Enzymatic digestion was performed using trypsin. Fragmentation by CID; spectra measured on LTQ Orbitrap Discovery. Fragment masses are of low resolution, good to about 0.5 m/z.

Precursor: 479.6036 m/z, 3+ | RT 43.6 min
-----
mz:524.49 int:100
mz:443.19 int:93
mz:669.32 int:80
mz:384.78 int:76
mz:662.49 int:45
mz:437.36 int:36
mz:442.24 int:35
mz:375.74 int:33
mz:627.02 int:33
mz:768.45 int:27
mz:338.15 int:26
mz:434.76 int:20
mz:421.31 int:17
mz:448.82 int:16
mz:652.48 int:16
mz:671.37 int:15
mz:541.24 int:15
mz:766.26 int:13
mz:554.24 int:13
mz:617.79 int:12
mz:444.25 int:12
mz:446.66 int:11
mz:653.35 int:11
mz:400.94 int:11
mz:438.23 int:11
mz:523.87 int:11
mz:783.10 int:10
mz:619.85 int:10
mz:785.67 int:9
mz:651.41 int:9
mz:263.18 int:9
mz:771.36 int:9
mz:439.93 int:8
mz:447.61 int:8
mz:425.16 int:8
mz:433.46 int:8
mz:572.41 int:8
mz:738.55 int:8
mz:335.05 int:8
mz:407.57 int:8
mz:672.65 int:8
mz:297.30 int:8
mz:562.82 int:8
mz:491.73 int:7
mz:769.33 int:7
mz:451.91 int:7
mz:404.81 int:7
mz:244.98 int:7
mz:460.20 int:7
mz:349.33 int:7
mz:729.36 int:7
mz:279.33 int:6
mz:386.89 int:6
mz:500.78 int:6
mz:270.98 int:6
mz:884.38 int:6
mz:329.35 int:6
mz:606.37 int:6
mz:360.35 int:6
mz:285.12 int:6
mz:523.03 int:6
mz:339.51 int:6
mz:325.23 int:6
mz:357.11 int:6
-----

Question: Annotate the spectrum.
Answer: {"338.15": "y2", "437.36": "y3", "524.49": "y4", "671.37": "y5", "768.45": "y6", "384.78": "y6²⁺", "562.82": "y9²⁺", "627.02": "y10²⁺", "662.49": "y11²⁺", "669.32": "b6", "335.05": "b6²⁺", "766.26": "b7", "500.78": "b9²⁺", "651.41": "b6-H2O", "285.12": "a3", "442.24": "y7²⁺ or y11³⁺", "438.23": "y3 isotope", "769.33": "y6 isotope"}

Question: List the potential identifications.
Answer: LAKLQDPFSVYR
Confidence: very strong

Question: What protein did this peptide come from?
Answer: Succinate dehydrogenase [ubiquinone] iron-sulfur subunit, mitochondrial (Sdhb, Q9CQA3), residues 233 to 244.

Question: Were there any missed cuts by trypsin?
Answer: 1 left uncut: after K3.

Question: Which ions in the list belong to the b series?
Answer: b6, b7 and b9.

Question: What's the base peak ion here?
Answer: What appears at m/z 524.49 is y4, namely the last 4 residues (SVYR), charge 1+.